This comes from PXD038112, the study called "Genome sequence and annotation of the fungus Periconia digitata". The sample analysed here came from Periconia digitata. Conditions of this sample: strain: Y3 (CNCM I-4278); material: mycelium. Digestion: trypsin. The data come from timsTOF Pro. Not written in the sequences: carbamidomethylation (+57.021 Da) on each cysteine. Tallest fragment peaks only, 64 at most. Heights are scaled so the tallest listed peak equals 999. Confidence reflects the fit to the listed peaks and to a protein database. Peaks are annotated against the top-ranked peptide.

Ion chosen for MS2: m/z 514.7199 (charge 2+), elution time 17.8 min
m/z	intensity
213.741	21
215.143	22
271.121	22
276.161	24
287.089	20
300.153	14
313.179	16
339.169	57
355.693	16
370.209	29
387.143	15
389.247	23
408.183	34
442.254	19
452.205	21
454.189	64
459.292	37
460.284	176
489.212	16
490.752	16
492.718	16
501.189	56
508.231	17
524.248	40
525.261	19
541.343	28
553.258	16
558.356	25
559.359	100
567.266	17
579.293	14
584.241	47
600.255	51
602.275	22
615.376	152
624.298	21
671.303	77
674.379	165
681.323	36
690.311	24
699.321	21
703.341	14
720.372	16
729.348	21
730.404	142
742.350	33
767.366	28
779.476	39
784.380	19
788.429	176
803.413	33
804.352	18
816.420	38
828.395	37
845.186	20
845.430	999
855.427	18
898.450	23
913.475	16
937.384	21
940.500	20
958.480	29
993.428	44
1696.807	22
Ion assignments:
524.248 y4
671.303 y5
742.350 y6
Likeliest peptide: DGNAFADYR - probable
Formula: C44H61N13O16
Backbone bonds with an ion: 3 of 8
From protein: Pre-mRNA-splicing factor SYF2 (PDIGIT_LOCUS519, A0A9W4XD63)
Stretches of unproven order: D1-N3, A6-R9